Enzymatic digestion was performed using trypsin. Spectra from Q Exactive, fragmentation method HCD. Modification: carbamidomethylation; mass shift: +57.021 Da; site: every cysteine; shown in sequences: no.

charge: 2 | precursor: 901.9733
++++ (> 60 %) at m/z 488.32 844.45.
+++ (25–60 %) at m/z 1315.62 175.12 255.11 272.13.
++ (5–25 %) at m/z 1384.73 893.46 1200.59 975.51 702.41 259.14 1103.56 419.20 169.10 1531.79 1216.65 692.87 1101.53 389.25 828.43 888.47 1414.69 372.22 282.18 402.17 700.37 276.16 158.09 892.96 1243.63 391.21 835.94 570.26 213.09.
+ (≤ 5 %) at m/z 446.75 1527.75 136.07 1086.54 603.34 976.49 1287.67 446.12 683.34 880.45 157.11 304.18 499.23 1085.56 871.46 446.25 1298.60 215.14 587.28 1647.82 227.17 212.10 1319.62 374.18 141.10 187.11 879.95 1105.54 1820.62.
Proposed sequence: DRFPALQSGEVDVLTR
Certainty: 99%
Modifications: none
Formula: C78H127N23O26
Calculated monoisotopic mass: 1801.9323 Da
Error: -0.1 ppm
Share of listed intensity explained: 89%
Bonds covered: 14 of 15
Measured neutral mass: 1801.932 Da
Matched peaks:
internal-PA-CO 141.10
y1-H2O 157.11
y1-NH3 158.09
internal-PA 169.10
y1 175.12
internal-LT 215.14
b2-NH3 255.11
y2-NH3 259.14
b2 272.13
y2 276.16
internal-PAL 282.18
internal-RF 304.18
y3-NH3 372.22
y3 389.25
a3 391.21
b3-NH3 402.17
b3 419.20
y4 488.32
b4-NH3 499.23
b5-NH3 570.26
y5 603.34
b6-NH3 683.34
y13++ 692.87
b6 700.37
y6 702.41
b7 828.43
y15-NH3++ 835.94
y15++ 844.45
y8 888.47
prec-H2O++ 892.96
prec-NH3++ 893.46
y9 975.51
y10-H2O 1085.56
y10-NH3 1086.54
b10 1101.53
y10 1103.56
b11 1200.59
y11 1216.65
y12 1287.67
b12-NH3 1298.60
b12 1315.62
y13 1384.73
b13 1414.69
y14 1531.79